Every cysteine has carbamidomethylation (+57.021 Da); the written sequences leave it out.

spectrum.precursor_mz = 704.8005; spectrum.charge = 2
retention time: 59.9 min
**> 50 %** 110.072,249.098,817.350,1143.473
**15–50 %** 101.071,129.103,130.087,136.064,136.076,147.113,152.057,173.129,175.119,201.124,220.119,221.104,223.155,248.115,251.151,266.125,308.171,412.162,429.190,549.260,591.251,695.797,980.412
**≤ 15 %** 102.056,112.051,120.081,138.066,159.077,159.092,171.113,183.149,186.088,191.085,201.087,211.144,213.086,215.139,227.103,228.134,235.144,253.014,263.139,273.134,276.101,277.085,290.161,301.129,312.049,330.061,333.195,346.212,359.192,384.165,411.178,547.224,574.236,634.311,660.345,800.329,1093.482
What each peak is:
591.251  y4
817.350  y6
980.412  y7
1143.473  y8
266.125  b2
429.190  b3
248.115  b2-18
249.098  b2-17
411.178  b3-18
412.162  b3-17
574.236  b4-18
800.329  b6-18
101.071  a1
695.797  parent-18(2+)
227.103  internal PE
273.134  internal HY-28
301.129  internal HY
102.056  immonium E
110.072  immonium H
136.076  immonium Y
159.092  immonium W
Proposed sequence: QHYYPEWRDD - 90%
Modified residues: none | Monoisotopic mass: 1407.5844 Da | Mass error: +1.5 ppm | Backbone bonds with an ion: 4 of 9 | From protein: GST_C_6 domain-containing protein (C25H3.7, Q8MQC1) | Species: Caenorhabditis elegans | Order not fixed by the main ion series: Q1-H2, P5-E6, W7-D10

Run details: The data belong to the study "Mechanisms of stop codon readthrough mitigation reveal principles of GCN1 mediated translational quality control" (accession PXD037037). Species listed for the study: Caenorhabditis elegans and Homo sapiens. Proteins were subjected to digestion with trypsin. These are HCD spectra acquired on Q Exactive HF.